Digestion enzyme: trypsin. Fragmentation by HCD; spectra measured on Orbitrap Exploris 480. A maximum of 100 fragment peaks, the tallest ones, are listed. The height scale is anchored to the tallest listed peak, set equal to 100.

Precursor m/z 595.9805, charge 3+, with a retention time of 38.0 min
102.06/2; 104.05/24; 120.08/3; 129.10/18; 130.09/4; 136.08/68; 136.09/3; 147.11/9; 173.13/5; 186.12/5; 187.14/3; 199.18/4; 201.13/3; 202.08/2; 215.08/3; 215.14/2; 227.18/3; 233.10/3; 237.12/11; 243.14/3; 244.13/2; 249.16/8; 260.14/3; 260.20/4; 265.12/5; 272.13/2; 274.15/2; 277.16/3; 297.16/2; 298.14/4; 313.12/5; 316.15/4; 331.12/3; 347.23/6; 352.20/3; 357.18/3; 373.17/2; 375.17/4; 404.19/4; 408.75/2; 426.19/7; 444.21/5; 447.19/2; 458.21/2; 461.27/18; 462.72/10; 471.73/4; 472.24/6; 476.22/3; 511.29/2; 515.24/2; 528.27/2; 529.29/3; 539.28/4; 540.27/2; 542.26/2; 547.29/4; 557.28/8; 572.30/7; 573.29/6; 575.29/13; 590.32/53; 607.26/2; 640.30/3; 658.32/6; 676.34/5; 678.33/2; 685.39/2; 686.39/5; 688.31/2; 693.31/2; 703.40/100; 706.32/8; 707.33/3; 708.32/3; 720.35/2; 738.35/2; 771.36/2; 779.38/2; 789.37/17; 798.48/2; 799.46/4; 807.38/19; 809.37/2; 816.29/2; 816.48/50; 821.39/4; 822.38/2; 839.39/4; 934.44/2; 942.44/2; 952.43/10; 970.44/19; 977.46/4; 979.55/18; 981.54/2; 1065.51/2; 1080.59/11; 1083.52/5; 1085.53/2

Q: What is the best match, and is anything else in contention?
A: MKDTVMTYLLENSIK
ID confidence: 99%

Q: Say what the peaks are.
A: 102.06 (imm(E)), 104.05 (imm(M)), 129.10 (y1-H2O), 130.09 (y1-NH3), 136.08 (imm(Y)), 147.11 (y1), 173.13 (internal-TV-CO), 199.18 (internal-LL-CO), 201.13 (internal-TV), 202.08 (internal-NS), 215.08 (internal-MT-H2O), 215.14 (internal-LE-CO), 227.18 (internal-LL), 233.10 (internal-MT), 237.12 (internal-TY-CO), 243.14 (internal-LE), 244.13 (internal-KD), 249.16 (internal-YL-CO), 260.14 (b2), 260.20 (y2), 265.12 (internal-TY), 277.16 (internal-YL), 298.14 (internal-DTV-H2O), 313.12 (internal-ENS-H2O), 316.15 (internal-DTV), 331.12 (internal-ENS), 347.23 (y3), 352.20 (y6 2+), 357.18 (internal-LEN), 375.17 (b3), 404.19 (b7 2+), 408.75 (y7 2+), 444.21 (internal-LENS), 447.19 (internal-DTVM), 458.21 (b4-H2O), 461.27 (y4), 476.22 (b4), 542.26 (b9 2+), 547.29 (a5), 572.30 (y5-H2O), 573.29 (y5-NH3), 575.29 (b5), 590.32 (y5), 685.39 (y6-H2O), 688.31 (b6-H2O), 703.40 (y6), 720.35 (b12 2+), 779.38 (a7), 789.37 (b7-H2O), 798.48 (y7-H2O), 799.46 (y7-NH3), 807.38 (b7), 816.48 (y7), 942.44 (a8), 952.43 (b8-H2O), 970.44 (b8), 979.55 (y8), 1065.51 (b9-H2O), 1080.59 (y9), 1083.52 (b9)